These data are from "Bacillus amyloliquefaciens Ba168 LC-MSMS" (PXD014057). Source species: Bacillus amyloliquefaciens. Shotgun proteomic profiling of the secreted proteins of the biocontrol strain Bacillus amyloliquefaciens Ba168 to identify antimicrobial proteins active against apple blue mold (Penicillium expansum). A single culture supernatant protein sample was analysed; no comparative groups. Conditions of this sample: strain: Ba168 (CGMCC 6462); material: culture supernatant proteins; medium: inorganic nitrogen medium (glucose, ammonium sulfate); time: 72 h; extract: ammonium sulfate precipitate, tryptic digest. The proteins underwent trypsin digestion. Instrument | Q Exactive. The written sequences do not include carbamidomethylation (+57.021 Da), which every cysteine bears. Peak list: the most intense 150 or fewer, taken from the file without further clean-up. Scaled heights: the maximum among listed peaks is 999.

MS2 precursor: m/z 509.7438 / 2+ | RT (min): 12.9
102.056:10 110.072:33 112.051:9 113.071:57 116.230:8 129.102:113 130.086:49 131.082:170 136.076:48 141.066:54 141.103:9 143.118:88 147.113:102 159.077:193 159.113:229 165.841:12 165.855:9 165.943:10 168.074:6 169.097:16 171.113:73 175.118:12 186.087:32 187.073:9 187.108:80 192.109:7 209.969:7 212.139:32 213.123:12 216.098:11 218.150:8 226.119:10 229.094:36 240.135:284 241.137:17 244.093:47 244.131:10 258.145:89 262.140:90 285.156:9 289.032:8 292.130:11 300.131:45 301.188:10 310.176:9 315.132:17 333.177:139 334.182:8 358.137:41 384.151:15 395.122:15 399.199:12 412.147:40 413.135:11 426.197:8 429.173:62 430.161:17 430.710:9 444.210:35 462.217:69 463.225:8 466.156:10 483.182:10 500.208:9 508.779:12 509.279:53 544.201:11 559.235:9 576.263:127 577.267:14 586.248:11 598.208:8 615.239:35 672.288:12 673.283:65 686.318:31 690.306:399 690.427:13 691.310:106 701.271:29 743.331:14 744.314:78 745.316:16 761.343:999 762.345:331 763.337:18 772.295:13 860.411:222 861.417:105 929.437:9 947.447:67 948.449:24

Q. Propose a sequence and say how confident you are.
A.
1. ASVANNEADK 99%

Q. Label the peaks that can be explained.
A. y1 (147.113) | y2 (262.140) | y3 (333.177) | y4 (462.217) | y5 (576.263) | y6 (690.306) | y7 (761.343) | y8 (860.411) | y8 2+ (430.710) | y9 (947.447) | b2 (159.077) | b3 (258.145) | y1-H2O (129.102) | y1-NH3 (130.086) | y2-H2O (244.131) | y4-H2O (444.210) | y5-NH3 (559.235) | y6-NH3 (673.283) | y7-H2O (743.331) | y7-NH3 (744.314) | y9-H2O (929.437) | b2-H2O (141.066) | b3-H2O (240.135) | b5-NH3 (426.197) | a2 (131.082) | VA-CO internal (143.118) | SV-CO internal (159.113) | SV-H2O internal (169.097) | VA internal (171.113) | AN internal (186.087) | AD internal (187.073) | SV internal (187.108) | NE-CO internal (216.098) | NN internal (229.094) | NE internal (244.093) | VAN internal (285.156) | ANN internal (300.131) | NEA internal (315.132) | NNE internal (358.137) | VANN internal (399.199) | ANNE internal (429.173) | NEAD internal (430.161) | E immonium (102.056) | b3-H2O iso1 (241.137) | y3 iso1 (334.182) | y4 iso1 (463.225) | y5 iso1 (577.267) | y6 iso1 (691.310) | y7-NH3 iso1 (745.316) | y7 iso1 (762.345) | y8 iso1 (861.417) | y9 iso1 (948.449)

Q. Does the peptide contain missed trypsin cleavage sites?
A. It has none.

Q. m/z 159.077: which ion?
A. m/z 159.077 = b2; the first 2 residues (AS), charge 1+.

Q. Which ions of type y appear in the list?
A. y1, y2, y3, y4, y5, y6, y7, y8 and y9.